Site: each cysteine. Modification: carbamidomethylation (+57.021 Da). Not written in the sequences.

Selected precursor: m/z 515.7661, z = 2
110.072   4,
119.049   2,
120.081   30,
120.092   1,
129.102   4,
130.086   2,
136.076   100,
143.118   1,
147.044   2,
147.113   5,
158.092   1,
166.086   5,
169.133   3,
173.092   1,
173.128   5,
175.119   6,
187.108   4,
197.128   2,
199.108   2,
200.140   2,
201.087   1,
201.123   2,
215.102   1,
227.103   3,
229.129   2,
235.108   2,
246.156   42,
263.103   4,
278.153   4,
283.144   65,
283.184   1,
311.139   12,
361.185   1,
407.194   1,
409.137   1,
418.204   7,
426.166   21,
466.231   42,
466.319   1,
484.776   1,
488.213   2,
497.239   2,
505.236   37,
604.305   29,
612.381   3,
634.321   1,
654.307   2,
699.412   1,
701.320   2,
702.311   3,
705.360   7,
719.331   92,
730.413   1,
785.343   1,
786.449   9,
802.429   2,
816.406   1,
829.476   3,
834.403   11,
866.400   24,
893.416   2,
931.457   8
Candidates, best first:
1. VPEANIEMK 99%
Molecular formula: C44H75N11O15S | Intensity explained: 18% | Order taken from the database: N5-I6
Explained peaks: 129.102 is y1-H2O, 130.086 is y1-NH3, 147.113 is y1, 169.133 is a2, 197.128 is b2, 278.153 is y2, 407.194 is y3, 466.231 is y8 2+, 634.321 is y5, 705.360 is y6, 834.403 is y7, 866.400 is b8-H2O, 931.457 is y8
Probable co-eluting peptide: YFDVSGDAR (2+, m/z 515.24): 175.119 is y1, 246.156 is y2, 311.139 is b2, 361.185 is y3, 418.204 is y4, 426.166 is b3, 505.236 is y5, 604.305 is y6, 719.331 is y7

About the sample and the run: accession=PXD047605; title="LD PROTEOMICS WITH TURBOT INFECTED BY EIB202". The sample was taken from Scophthalmus maximus. Conditions of this sample: material: liver lipid droplets; time: 48 hours post-injection; treatment: PBS injection (control). Digested with trypsin. Instrument used: Q Exactive HF. Fragmentation used: HCD.